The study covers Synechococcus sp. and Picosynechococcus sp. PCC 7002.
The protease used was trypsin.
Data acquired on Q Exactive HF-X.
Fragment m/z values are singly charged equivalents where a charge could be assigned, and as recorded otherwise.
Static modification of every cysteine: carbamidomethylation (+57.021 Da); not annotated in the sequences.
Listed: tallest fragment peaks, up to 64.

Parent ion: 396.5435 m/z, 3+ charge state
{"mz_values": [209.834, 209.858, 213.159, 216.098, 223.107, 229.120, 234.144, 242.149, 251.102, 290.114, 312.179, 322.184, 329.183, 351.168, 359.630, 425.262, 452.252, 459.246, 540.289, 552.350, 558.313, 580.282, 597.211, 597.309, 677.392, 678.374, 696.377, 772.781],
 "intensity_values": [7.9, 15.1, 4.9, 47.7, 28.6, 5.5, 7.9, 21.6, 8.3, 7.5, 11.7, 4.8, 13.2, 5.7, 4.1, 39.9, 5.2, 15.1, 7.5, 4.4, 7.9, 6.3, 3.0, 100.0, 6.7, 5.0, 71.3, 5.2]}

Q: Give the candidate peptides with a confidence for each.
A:
#1 YSGALVGDLHR [very strong]

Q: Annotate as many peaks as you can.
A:
213.159,internal LV
216.098,internal SGA
223.107,a2
229.120,internal DL
242.149,internal GAL
251.102,b2
290.114,b3-H2O
312.179,y2
329.183,internal SGAL
425.262,y3
540.289,y4
580.282,y5-NH3
597.309,y5
678.374,y6-H2O
696.377,y6

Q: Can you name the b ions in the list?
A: b2.

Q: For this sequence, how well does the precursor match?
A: m/z calculated: 396.5438. Resulting error: -0.7 ppm.